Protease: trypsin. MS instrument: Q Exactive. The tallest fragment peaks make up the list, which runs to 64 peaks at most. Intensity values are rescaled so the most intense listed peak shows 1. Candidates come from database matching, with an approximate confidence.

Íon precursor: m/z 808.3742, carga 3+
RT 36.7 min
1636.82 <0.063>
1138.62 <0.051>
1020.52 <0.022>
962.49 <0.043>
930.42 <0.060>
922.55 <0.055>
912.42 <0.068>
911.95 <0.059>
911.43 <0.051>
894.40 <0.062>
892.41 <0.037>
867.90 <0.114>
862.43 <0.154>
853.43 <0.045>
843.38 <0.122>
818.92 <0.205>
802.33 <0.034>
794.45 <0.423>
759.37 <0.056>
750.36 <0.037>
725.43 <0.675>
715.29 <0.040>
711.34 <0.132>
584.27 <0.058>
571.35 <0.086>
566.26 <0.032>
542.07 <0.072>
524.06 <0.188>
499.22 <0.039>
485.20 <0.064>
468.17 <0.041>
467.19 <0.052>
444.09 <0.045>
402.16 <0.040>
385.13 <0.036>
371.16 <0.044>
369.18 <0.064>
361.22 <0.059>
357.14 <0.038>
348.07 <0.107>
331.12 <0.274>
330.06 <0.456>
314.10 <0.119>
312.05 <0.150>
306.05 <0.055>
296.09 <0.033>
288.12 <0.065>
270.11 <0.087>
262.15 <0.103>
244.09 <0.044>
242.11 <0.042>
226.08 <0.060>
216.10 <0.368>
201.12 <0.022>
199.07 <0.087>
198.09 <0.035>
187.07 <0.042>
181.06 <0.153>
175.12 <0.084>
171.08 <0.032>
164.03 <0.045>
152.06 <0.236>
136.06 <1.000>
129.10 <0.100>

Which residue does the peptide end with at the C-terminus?
Arginine, symbol R.

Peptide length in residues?
Residues: 23.

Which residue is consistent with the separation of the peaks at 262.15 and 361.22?
Gap of 99.07 observed, consistent with residue mass 99.07 for valine (V).

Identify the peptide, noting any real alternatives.
  SQDATVSPGSEQSEKS(ph)PGPIVSR (0.99)

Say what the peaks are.
- 175.12: y1
- 187.07: internal DA
- 198.09: b2-H2O
- 199.07: b2-NH3
- 201.12: internal TV
- 216.10: b2
- 242.11: internal SPG
- 244.09: internal QD
- 262.15: y2
- 270.11: internal DAT-H2O
- 288.12: internal DAT
- 314.10: b3-NH3
- 331.12: b3
- 361.22: y3
- 371.16: internal PGSE
- 385.13: b4-NH3
- 402.16: b4
- 485.20: b5-H2O
- 499.22: internal PGSEQ
- 571.35: y5
- 584.27: b6-H2O
- 725.43: y7
- 794.45: y8-H3PO4
- 818.92: y16-H3PO4^2
- 843.38: b9
- 862.43: y17-H3PO4^2
- 867.90: y16^2
- 911.43: y17^2
- 912.42: b10-H2O
- 922.55: y9-H3PO4
- 930.42: b10
- 962.49: y19-H3PO4^2
- 1020.52: y9
- 1138.62: y11-H3PO4
- 1636.82: y16-H3PO4

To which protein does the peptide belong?
Zinc finger C3HC-type protein 1 (Zc3hc1, Q80YV2), residues 328 to 350.

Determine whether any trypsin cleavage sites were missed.
Yes; the enzyme missed 1, after K15.